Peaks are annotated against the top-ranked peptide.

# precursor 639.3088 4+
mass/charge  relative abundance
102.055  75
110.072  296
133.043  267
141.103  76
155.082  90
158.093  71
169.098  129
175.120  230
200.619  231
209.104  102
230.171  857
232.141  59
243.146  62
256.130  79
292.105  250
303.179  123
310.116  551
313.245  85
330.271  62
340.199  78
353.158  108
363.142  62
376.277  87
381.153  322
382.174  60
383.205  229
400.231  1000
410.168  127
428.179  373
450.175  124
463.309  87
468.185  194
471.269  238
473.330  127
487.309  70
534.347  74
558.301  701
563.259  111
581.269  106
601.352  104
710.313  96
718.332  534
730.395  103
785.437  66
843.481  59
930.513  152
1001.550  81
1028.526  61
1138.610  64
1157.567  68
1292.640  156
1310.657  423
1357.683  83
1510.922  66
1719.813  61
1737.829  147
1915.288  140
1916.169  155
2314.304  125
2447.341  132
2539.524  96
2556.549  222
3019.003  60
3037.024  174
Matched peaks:
175.120 → y1 +R
232.141 → y2 +G
303.179 → y3 +A
400.231 → y4 +P
200.619 → y4²⁺
471.269 → y5 +A
558.301 → y6 +S
718.332 → y7 +C(+57.02)
310.116 → b3 +GDH
381.153 → b4 +A
468.185 → b5 +S
581.269 → b6 +L
710.313 → b7 +E
1310.657 → b10 +NEK(+229.16)
1737.829 → b15
158.093 → y1-NH3
383.205 → y4-NH3
292.105 → b3-H2O
363.142 → b4-H2O
450.175 → b5-H2O
563.259 → b6-H2O
1292.640 → b10-H2O
1719.813 → b15-H2O
353.158 → a4
141.103 → AP-CO internal
155.082 → PG internal
169.098 → AP internal
209.104 → HA internal
256.130 → PGT internal
428.179 → PGTGD internal
487.309 → EK(+229.16) internal
601.352 → NEK(+229.16) internal
730.395 → ENEK(+229.16) internal
102.055 → imm(E)
110.072 → imm(H)
133.043 → imm(C(cam))
230.171 → whole tag
Putative peptide: GDHASLENEK(+229.16)PGTGDVC(+57.02)SAPAGR (0.99)
Modified residues: a TMT 6/10/11-plex tag on K10 and carbamidomethylation on C17
Formula: C101[13C]4H169N32[15N]O39S
Theoretical neutral mass: 2553.2081 Da
Bond coverage: 14 of 22
From protein: Raftlin (RFTN1, Q14699)
Species: Homo sapiens
Neutral mass: 2553.206 Da

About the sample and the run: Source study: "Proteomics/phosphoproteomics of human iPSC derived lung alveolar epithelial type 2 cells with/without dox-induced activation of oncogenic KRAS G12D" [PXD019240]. Sampled organism(s): Homo sapiens. The sample: strain: iPSC line with NKX2-1 GFP and SFTPC tdTomato reporters; material: iPSC-derived alveolar epithelial type 2 cells; genotype: doxycycline-inducible KRAS G12D in AAVS1; extract: whole proteome; tmt mix: doxycycline vs vehicle. Protease: trypsin. Acquisition instrument: Q Exactive HF-X. Multiply charged fragments may be listed at their singly charged m/z, since the data were charge-deconvoluted.